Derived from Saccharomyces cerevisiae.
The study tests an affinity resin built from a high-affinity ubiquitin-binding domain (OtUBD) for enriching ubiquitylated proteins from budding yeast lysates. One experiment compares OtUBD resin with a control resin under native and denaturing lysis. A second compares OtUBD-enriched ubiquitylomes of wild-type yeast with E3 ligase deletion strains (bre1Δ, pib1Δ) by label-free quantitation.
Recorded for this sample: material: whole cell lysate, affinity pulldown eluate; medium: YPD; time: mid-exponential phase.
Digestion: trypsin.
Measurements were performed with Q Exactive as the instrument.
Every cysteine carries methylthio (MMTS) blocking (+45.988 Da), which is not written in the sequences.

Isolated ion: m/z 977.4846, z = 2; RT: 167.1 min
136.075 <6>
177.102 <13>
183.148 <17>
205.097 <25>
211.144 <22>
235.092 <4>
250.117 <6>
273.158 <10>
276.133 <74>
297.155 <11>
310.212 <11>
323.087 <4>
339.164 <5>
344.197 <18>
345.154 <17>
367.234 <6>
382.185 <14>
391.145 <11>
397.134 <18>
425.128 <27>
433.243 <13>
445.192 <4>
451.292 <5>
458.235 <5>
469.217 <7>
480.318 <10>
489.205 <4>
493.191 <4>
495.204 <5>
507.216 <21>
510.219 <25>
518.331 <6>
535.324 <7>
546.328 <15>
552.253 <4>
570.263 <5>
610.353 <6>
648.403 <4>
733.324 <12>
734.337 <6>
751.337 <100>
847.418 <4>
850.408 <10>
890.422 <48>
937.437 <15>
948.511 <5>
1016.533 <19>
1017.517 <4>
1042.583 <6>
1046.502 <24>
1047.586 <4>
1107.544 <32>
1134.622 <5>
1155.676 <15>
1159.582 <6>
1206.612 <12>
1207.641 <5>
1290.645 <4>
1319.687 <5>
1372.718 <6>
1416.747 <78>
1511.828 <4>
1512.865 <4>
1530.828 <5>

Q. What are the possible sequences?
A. GFACIPLVGISVPFHSTY
Confidence in the match: 99%

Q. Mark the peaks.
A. y6 at 751.337, y13 at 1416.747, b3 at 276.133, y10 at 1107.544, b4 at 425.128, b2 at 205.097, internal IP at 211.144, y4 at 507.216, internal VPF at 344.197, a4 at 397.134, internal IP-CO at 183.148, y8 at 937.437, internal PFH at 382.185, a2 at 177.102, y11 at 1206.612, y6-H2O at 733.324, internal PLV at 310.212, y7 at 850.408, internal PLVGI at 480.318, internal PFHS at 469.217, internal PLVG at 367.234, immonium Y at 136.075, y12 at 1319.687, internal PFHST at 570.263, y4-H2O at 489.205, y14-H2O at 1511.828, b10 at 1017.517, b8 at 847.418

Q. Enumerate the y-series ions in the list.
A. y4, y6, y7, y8, y10, y11, y12 and y13.

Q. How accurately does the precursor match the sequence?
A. From the calculated m/z, 977.4837, an error of +0.9 ppm follows.